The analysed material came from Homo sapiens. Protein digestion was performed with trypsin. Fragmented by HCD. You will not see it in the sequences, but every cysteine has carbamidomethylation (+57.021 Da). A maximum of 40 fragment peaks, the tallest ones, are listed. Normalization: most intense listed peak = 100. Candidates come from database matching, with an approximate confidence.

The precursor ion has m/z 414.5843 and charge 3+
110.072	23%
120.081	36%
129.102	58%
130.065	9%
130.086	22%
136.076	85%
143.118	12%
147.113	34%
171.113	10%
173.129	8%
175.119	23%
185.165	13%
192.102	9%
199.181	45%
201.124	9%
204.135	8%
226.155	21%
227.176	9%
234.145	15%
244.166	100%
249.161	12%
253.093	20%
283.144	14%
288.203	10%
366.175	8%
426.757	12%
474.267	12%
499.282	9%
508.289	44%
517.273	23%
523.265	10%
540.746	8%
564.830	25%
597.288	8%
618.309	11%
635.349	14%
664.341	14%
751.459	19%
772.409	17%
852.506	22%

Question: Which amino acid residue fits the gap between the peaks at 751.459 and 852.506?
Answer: A residue mass of 101.048, that of threonine (T), matches the observed gap of 101.047.

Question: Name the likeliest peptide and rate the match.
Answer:
- LLYTTLRHPK, probability 0.99

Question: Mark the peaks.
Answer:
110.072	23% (immonium H)
120.081	36% (?)
129.102	58% (y1-H2O)
130.065	9% (?)
130.086	22% (y1-NH3)
136.076	85% (immonium Y)
143.118	12% (?)
147.113	34% (y1)
171.113	10% (?)
173.129	8% (?)
175.119	23% (?)
185.165	13% (?)
192.102	9% (?)
199.181	45% (a2)
201.124	9% (?)
204.135	8% (?)
226.155	21% (y2-H2O)
227.176	9% (b2)
234.145	15% (?)
244.166	100% (y2)
249.161	12% (?)
253.093	20% (?)
283.144	14% (?)
288.203	10% (?)
366.175	8% (?)
426.757	12% (y7^2+)
474.267	12% (?)
499.282	9% (y8-H2O^2+)
508.289	44% (y8^2+)
517.273	23% (?)
523.265	10% (?)
540.746	8% (?)
564.830	25% (y9^2+)
597.288	8% (?)
618.309	11% (?)
635.349	14% (?)
664.341	14% (?)
751.459	19% (y6)
772.409	17% (?)
852.506	22% (y7)

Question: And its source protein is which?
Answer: NACHT, LRR and PYD domains-containing protein 2 (NLRP2, Q9NX02), residues 830 to 839.

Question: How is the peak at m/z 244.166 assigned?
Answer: The peak at m/z 244.166 is y2: the last 2 residues (PK), charge 1+.

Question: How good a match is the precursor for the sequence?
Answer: m/z (calc) = 414.5837; error = +1.5 ppm.